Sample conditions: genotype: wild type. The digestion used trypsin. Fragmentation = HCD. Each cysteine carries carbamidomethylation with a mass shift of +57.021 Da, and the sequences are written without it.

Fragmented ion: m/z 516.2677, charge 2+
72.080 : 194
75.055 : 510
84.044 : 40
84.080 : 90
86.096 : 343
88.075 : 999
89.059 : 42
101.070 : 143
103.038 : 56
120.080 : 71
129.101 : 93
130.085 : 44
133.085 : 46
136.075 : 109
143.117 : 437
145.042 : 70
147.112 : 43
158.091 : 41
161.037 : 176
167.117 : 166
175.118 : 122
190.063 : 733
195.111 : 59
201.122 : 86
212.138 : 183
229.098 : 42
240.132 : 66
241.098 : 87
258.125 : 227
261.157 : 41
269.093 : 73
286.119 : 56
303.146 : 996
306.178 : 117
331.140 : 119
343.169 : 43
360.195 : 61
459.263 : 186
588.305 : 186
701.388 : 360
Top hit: none found
Neutral mass: 1030.521 Da